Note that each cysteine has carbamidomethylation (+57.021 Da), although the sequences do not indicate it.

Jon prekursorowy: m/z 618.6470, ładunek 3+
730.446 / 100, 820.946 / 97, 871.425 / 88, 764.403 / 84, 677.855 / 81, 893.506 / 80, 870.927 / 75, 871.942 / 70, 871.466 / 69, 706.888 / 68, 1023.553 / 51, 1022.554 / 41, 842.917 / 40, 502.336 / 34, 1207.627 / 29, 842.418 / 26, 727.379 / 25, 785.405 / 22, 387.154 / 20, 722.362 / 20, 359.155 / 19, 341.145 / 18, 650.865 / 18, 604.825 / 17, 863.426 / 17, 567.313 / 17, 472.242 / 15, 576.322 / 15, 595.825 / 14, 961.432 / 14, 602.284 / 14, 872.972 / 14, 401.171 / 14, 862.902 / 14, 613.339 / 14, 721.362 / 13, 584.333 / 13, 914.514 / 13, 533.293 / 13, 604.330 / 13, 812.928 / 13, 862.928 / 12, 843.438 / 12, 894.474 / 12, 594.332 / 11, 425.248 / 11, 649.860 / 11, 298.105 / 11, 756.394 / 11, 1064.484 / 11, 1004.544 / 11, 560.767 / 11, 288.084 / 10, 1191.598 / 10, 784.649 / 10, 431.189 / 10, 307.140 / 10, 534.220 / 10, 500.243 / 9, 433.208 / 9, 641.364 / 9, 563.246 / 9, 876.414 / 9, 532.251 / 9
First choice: LGDDVFGQDYLENLKK [90%]
Monoisotopic mass: 1852.9207 Da | Error: -0.8 ppm | Observed mass: 1852.919 Da
Assignments: 288.084 (internal-GDD) | 387.154 (internal-GDDV) | 401.171 (b4) | 472.242 (a5) | 500.243 (b5) | 502.336 (y4) | 604.330 (y10++) | 677.855 (y11++) | 727.379 (y12++) | 842.418 (y14++) | 842.917 (y14++ isotope) | 870.927 (y15++) | 871.425 (y15++ isotope) | 1004.544 (y8-H2O) | 1022.554 (y8) | 1023.553 (y8 isotope) | 1207.627 (y10)

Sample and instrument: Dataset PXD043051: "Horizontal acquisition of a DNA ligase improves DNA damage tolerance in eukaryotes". Sample species: Adineta vaga. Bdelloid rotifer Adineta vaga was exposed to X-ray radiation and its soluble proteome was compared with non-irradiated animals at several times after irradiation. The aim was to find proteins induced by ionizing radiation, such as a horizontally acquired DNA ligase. Sample conditions: material: whole animal soluble protein extract. The proteins were cleaved with trypsin. Run on timsTOF Pro.